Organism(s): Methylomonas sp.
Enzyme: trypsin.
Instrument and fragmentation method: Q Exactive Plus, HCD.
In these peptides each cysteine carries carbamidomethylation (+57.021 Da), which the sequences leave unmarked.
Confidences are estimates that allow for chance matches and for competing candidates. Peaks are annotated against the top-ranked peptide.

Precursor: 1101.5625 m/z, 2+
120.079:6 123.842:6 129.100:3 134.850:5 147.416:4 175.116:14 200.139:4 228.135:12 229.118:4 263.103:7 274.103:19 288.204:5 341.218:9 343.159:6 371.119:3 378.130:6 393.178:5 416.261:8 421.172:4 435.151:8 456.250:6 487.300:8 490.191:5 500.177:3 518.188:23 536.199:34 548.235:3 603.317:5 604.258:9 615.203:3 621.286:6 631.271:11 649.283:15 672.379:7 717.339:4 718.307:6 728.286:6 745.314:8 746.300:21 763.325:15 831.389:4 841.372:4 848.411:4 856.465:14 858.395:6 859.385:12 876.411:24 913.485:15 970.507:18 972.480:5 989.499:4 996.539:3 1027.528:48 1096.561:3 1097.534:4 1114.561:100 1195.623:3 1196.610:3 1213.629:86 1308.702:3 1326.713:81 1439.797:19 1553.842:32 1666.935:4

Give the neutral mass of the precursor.
(m/z − 1.00728) × 2 = 2201.110 Da.

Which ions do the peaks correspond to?
175.116 y_1 +R
288.204 y_2 +I
416.261 y_4 +GA
487.300 y_5 +A
672.379 y_7 +GQ
856.465 y_9 +PS
913.485 y_10 +G
970.507 y_11 +G
1027.528 y_12 +G
1114.561 y_13 +S
1213.629 y_14 +V
1326.713 y_15 +I
1439.797 y_16 +I
1553.842 y_17 +N
1666.935 y_18 +I
274.103 b_3 +TGD
421.172 b_4 +F
536.199 b_5 +D
649.283 b_6 +I
763.325 b_7 +N
876.411 b_8 +I
989.499 b_9 +I
1097.534 y_13-NH3
1195.623 y_14-H2O
1196.610 y_14-NH3
1308.702 y_15-H2O
518.188 b_5-H2O
631.271 b_6-H2O
745.314 b_7-H2O
746.300 b_7-NH3
858.395 b_8-H2O
859.385 b_8-NH3
393.178 a_4
621.286 a_6
848.411 a_8
200.139 internal-IN-CO
228.135 internal-IN
229.118 internal-DI
263.103 internal-DF
341.218 internal-INI
343.159 internal-DIN
378.130 internal-DFD
435.151 internal-GDFD
120.079 imm(F)

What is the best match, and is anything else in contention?
TGDFDINIIVSGGGPSGQAGAIR
P(correct): 99%

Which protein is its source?
Small ribosomal subunit protein uS9 (rpsI, A0A177MXW3, Methylomonas koyamae), residues 57 to 79.

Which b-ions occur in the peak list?
b3, b4, b5, b6, b7, b8 and b9.

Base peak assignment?
m/z 1114.561 is identified as y_13, representing the last 13 residues (SGGGPSGQAGAIR), charge 1+.

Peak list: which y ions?
y1, y2, y4, y5, y7, y9, y10, y11, y12, y13, y14, y15, y16, y17 and y18.